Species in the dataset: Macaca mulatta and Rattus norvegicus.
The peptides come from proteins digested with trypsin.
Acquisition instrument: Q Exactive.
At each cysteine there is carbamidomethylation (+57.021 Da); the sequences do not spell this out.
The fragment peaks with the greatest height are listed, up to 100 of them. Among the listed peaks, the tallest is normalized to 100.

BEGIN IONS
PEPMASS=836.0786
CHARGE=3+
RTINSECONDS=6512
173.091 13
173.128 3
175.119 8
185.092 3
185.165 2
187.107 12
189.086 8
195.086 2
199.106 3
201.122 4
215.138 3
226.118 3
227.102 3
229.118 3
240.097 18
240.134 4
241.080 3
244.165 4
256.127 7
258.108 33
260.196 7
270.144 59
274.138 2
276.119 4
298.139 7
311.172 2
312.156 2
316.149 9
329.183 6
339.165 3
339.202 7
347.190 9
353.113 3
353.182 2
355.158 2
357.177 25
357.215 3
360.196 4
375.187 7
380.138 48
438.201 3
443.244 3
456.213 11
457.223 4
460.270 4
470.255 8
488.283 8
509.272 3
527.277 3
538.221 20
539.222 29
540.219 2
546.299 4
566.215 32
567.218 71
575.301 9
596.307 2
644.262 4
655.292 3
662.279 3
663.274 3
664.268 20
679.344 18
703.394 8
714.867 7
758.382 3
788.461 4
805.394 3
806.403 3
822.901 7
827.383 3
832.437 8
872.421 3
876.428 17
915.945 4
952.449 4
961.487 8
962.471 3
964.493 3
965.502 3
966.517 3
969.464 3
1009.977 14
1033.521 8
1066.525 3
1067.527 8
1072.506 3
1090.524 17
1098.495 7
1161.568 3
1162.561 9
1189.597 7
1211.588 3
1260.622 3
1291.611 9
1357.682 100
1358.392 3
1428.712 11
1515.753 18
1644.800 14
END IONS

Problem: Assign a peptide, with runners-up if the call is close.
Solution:
#1 TSSVLGMSVESAPAVEEEKGEELK, probability 99%

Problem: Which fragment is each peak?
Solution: 189.086 -> b2, 240.134 -> int. APA, 256.127 -> int. SAP, 258.108 -> b3-H2O, 260.196 -> y2, 274.138 -> int. SSV, 276.119 -> b3, 298.139 -> int. SVE-H2O, 316.149 -> int. SVE, 339.202 -> int. APAV, 347.190 -> a4, 357.177 -> b4-H2O, 357.215 -> int. SVLG, 375.187 -> b4, 470.255 -> b5-H2O, 527.277 -> b6-H2O, 575.301 -> y5, 655.292 -> int. PAVEEE, 679.344 -> y12²⁺, 703.394 -> y6, 714.867 -> y13²⁺, 758.382 -> y14²⁺, 822.901 -> y15²⁺, 832.437 -> y7, 872.421 -> y16²⁺, 915.945 -> y17²⁺, 961.487 -> y8, 1009.977 -> y19²⁺, 1066.525 -> y20²⁺, 1072.506 -> y9-H2O, 1090.524 -> y9, 1189.597 -> y10, 1260.622 -> y11, 1357.682 -> y12, 1428.712 -> y13, 1515.753 -> y14, 1644.800 -> y15

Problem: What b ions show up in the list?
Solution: b2, b3 and b4.

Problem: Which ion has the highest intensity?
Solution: The annotation at m/z 1357.682 is y12, which stands for the last 12 residues (PAVEEEKGEELK), charge 1+.

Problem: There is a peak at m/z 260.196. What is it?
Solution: What appears at m/z 260.196 is y2, namely the last 2 residues (LK), charge 1+.